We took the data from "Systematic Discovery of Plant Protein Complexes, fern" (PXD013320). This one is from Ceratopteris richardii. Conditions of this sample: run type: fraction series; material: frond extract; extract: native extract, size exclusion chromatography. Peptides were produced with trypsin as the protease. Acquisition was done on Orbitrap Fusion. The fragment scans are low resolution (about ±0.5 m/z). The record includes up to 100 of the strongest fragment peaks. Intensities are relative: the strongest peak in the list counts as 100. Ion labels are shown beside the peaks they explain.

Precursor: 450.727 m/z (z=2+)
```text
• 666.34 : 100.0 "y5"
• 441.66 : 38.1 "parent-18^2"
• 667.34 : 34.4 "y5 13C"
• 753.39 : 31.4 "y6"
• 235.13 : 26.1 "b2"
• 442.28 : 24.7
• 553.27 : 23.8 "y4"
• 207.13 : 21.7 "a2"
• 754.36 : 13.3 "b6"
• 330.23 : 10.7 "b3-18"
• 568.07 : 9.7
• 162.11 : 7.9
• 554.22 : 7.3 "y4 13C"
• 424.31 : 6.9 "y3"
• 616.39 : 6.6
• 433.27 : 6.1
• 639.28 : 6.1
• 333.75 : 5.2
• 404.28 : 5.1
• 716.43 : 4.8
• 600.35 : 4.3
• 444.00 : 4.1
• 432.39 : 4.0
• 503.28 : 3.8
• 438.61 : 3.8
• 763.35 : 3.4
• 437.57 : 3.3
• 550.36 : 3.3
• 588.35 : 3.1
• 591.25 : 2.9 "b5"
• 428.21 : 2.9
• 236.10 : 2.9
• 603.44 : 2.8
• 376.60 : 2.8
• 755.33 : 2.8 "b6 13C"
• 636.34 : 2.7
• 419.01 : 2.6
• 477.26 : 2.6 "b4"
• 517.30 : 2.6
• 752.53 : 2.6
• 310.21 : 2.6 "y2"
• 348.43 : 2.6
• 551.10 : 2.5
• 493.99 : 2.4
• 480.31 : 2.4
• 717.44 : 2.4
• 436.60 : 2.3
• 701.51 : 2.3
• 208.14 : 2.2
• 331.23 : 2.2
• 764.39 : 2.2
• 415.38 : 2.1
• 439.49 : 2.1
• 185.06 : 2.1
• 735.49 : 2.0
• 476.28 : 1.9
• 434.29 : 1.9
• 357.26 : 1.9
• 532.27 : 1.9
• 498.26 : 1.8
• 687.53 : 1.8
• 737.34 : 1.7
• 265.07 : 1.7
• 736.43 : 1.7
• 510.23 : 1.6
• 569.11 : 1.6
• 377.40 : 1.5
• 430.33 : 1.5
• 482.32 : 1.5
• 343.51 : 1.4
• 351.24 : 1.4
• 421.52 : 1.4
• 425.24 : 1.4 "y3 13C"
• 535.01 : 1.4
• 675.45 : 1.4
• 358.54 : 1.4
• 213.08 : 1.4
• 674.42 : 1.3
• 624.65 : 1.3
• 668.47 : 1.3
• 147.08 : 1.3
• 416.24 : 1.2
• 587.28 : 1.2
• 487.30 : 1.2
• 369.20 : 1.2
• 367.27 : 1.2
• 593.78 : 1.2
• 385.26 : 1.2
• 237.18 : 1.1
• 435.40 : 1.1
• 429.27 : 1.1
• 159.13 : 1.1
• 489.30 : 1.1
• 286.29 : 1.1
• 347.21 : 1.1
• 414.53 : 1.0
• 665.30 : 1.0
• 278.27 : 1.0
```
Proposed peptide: FSLENYK
Confidence in the match: firm, 99%
Mods: none | Formula: C42H61N9O13 | Theoretical neutral mass: 899.4389 Da | Share of listed intensity explained: 60% | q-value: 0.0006 | Order not shown by the fragments: none